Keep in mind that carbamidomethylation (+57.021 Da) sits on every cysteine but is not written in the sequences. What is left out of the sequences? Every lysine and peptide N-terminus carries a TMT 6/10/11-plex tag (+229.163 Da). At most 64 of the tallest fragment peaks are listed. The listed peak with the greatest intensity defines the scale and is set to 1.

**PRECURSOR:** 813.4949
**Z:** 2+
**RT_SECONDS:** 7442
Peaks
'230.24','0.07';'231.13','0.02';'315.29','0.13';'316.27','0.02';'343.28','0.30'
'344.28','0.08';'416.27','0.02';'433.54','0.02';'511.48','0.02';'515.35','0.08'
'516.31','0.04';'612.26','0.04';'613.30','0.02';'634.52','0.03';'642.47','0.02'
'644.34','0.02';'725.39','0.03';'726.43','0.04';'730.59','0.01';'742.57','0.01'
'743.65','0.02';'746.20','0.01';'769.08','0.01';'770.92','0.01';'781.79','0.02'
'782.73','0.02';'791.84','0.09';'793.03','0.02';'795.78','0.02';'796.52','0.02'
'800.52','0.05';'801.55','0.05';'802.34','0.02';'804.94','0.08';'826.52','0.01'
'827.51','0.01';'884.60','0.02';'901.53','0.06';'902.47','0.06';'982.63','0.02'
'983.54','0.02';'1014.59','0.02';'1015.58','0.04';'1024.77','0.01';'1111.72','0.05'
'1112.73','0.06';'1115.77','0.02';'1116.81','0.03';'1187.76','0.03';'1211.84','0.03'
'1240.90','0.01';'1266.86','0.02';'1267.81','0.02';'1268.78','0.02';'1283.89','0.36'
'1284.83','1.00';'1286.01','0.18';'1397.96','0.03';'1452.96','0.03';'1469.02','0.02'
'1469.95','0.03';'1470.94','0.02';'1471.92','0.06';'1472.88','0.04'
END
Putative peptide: LPATLTGVEVGLAR, firm, 99%
Chemical formula: C70[13C]4H129N18[15N]O21
Monoisotopic mass: 1624.9715 Da
Precursor error: +2.3 ppm
Share of listed intensity explained: 32%
Backbone bonds with an ion: 7 of 13
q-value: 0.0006
Organism: Paratrimastix pyriformis
Precursor neutral mass: 1624.975 Da
Residues the ladder does not order: P2-T4, G7-V8, G11-R14
Marked peaks:
a1	315.29
b1	343.28
y4	416.27
y5	515.35
y13²⁺	642.47
y6	644.34
y7-NH3	726.43
y8	800.52
b6	826.52
y9-NH3	884.60
y9	901.53
b8	982.63
y10	1014.59
b9	1111.72
y13	1283.89

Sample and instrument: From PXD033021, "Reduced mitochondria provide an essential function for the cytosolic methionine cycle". This one is from Paratrimastix pyriformis. Proteolytic enzyme: trypsin. Note that the data were acquired on Orbitrap Fusion with CID fragmentation. Low-resolution MS/MS; allow 0.5 m/z on fragment masses.